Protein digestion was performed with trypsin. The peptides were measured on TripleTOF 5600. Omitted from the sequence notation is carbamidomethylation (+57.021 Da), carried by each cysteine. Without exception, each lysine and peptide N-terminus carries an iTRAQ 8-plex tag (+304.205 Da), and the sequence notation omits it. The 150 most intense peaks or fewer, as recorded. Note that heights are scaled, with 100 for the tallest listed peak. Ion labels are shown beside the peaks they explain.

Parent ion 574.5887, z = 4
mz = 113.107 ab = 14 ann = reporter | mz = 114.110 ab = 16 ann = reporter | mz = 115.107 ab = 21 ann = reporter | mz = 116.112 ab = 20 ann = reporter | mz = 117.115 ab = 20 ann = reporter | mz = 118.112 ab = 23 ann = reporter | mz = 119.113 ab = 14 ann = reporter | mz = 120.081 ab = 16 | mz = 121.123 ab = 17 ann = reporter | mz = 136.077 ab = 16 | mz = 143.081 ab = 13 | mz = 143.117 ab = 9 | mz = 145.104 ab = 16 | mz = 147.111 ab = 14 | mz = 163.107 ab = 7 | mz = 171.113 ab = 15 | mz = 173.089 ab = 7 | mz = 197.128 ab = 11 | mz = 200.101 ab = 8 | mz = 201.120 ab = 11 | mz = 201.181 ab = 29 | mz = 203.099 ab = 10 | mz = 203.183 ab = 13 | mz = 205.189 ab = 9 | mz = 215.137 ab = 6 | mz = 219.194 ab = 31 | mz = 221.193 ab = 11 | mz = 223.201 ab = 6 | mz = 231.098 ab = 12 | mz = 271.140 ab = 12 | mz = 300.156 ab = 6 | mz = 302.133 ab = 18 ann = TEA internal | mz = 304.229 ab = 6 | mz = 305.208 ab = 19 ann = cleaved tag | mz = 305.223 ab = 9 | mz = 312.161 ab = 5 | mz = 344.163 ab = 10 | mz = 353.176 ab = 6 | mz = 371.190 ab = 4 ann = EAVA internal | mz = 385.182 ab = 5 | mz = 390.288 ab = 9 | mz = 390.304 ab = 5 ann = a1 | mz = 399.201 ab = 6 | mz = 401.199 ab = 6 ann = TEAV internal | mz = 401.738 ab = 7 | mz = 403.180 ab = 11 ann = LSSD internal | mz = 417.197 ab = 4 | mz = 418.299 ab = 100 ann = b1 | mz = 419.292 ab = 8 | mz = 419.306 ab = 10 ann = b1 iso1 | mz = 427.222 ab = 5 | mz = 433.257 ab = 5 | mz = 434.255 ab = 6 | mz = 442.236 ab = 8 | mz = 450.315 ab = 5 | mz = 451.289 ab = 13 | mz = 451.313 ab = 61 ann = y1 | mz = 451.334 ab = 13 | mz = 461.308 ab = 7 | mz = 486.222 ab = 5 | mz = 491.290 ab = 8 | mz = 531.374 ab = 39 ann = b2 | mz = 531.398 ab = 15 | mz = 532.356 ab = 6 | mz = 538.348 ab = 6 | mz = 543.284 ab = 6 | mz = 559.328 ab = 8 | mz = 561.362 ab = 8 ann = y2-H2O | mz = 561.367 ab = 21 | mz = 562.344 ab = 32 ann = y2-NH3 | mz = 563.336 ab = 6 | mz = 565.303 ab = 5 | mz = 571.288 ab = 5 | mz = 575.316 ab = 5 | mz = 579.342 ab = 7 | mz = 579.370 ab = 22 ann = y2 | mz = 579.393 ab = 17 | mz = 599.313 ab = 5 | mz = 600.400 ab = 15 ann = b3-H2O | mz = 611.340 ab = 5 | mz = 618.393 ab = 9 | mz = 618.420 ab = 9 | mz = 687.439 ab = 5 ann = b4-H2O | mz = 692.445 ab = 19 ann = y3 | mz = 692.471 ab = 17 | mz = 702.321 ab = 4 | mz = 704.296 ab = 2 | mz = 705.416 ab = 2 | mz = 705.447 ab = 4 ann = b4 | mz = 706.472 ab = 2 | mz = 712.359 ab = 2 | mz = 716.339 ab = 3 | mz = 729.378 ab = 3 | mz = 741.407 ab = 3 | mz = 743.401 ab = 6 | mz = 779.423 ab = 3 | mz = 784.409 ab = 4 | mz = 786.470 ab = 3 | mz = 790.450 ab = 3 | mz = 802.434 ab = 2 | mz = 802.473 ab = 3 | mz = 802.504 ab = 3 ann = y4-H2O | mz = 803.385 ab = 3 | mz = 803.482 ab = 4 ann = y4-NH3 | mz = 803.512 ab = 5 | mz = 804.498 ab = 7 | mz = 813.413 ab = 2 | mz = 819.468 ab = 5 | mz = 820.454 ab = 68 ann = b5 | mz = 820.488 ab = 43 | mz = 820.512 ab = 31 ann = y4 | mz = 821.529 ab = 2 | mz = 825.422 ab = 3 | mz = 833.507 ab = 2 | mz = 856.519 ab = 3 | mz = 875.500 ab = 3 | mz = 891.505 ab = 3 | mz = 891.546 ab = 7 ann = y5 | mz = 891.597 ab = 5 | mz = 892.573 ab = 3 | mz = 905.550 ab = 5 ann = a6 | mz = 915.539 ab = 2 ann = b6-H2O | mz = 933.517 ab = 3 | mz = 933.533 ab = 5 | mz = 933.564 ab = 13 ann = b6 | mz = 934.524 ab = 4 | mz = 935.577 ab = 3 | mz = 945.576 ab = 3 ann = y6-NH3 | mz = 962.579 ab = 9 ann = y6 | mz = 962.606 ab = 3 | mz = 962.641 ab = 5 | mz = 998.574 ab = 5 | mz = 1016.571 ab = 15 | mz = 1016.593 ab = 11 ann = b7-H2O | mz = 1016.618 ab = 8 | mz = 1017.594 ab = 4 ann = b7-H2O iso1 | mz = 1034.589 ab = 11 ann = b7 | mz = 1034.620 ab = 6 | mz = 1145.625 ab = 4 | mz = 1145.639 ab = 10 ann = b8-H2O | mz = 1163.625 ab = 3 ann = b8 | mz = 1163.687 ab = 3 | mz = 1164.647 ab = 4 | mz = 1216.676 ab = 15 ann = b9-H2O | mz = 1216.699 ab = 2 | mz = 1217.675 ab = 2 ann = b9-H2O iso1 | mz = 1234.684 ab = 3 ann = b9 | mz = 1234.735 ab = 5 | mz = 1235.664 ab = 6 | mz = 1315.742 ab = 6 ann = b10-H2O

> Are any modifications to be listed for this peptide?
No reportable modification.

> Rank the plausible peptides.
#1 LLSSDLTEAVAAQLQK, probability 0.99

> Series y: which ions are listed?
y1, y2, y3, y4, y5 and y6.

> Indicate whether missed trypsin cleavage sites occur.
The peptide contains none.

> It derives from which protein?
Delta(3,5)-Delta(2,4)-dienoyl-CoA isomerase (Ahy_A09g041696, A0A445BDI0), residues 249 to 264 (other genes whose proteins hold it: 1).